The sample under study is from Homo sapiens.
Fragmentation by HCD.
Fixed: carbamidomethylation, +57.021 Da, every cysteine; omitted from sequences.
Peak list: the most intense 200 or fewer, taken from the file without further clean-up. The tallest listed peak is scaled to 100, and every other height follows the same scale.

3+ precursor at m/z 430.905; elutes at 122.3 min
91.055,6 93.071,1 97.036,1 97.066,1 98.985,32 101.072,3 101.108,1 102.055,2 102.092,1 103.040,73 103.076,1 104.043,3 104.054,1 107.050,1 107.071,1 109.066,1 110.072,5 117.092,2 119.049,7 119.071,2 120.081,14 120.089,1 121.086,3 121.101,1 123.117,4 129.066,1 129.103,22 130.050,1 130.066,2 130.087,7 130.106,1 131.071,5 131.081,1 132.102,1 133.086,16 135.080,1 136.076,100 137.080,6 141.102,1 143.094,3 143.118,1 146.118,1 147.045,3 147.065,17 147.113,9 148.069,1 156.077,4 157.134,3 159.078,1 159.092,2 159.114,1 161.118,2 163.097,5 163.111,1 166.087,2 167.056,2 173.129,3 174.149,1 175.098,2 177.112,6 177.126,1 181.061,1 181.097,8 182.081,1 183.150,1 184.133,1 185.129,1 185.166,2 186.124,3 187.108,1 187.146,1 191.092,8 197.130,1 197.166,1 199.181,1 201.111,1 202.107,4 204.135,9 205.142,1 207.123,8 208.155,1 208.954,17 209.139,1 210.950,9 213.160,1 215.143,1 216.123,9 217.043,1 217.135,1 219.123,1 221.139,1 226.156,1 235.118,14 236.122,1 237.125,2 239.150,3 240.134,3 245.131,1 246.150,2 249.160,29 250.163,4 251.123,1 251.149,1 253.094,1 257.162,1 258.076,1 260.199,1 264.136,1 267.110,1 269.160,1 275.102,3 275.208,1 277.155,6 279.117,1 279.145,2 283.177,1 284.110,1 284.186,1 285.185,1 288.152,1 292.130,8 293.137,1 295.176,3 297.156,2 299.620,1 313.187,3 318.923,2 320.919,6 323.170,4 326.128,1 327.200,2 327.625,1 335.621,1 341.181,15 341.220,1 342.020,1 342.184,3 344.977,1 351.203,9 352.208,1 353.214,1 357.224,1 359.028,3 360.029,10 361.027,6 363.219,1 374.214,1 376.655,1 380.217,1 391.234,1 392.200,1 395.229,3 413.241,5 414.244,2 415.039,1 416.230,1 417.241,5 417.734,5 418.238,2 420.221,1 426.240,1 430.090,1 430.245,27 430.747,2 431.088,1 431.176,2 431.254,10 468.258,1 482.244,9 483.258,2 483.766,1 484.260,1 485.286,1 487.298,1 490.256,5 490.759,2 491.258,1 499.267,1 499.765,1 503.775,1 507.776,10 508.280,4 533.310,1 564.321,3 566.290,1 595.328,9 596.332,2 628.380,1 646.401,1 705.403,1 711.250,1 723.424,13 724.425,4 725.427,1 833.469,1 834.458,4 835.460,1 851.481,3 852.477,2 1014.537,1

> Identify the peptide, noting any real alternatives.
YLYQKIMFGK
Probability: 99%
Lower-ranked matches: -

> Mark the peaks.
101.072 imm Q, 101.108 imm K, 104.054 imm M, 120.081 imm F, 121.086 imm F isotope, 129.103 y1-H2O, 130.087 y1-NH3, 136.076 imm Y, 137.080 imm Y isotope, 147.113 y1, 186.124 y2-H2O, 187.108 y2-NH3, 204.135 y2, 249.160 a2, 250.163 a2 isotope, 277.155 b2, 351.203 y3, 352.208 y3 isotope, 392.200 int. IMF, 417.734 y7-NH3^2+, 418.238 y7-NH3^2+ isotope, 426.240 y7^2+, 482.244 y4, 499.267 y8-NH3^2+, 499.765 y8-NH3^2+ isotope, 507.776 y8^2+, 508.280 y8^2+ isotope, 533.310 int. LYQK, 564.321 y9^2+, 595.328 y5, 596.332 y5 isotope, 723.424 y6, 724.425 y6 isotope, 725.427 y6 2nd isotope, 834.458 y7-NH3, 835.460 y7-NH3 isotope, 851.481 y7, 852.477 y7 isotope, 1014.537 y8